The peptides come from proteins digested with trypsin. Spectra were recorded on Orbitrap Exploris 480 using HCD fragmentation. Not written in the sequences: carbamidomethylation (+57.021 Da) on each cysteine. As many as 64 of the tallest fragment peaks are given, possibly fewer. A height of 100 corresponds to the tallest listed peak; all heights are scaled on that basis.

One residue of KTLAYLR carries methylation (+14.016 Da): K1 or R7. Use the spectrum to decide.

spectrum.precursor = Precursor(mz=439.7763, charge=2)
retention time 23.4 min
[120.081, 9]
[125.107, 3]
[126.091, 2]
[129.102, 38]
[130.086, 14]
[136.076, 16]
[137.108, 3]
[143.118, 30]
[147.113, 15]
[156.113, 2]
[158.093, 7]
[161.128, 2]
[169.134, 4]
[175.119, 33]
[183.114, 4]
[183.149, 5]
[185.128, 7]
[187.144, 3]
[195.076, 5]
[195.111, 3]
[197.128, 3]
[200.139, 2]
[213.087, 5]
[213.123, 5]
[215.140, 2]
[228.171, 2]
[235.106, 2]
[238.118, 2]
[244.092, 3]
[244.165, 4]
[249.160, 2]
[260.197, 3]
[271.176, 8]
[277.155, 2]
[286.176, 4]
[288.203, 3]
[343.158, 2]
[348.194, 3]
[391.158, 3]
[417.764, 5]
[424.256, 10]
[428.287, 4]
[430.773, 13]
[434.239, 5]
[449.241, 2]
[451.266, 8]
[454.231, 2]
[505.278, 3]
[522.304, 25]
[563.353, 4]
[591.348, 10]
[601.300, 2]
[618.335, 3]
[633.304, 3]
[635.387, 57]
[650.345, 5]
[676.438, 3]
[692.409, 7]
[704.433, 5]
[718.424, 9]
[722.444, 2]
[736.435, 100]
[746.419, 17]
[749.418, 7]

The answer is K1, corresponding to K[Methyl]TLAYLR. Modification at K1 explains y1 at 175.119, y5 at 635.387 and y6 at 736.435; modification at R7 does not.

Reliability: 90%
Peak labels: 136.076: imm Y | 158.093: y1-17 | 175.119: y1 | 185.128: LA internal | 187.144: TL-28 internal | 197.128: TL-18 internal | 215.140: TL internal | 235.106: AY internal | 244.165: b2 | 249.160: YL-28 internal | 271.176: y2-17 | 277.155: YL internal | 286.176: TLA internal | 288.203: y2 | 348.194: LAY internal | 428.287: b4 | 430.773: precursor-18^2 | 434.239: y3-17 | 449.241: TLAY internal | 451.266: y3 | 505.278: y4-17 | 522.304: y4 | 563.353: a5 | 591.348: b5 | 635.387: y5 | 676.438: a6 | 704.433: b6 | 718.424: y6-18 | 736.435: y6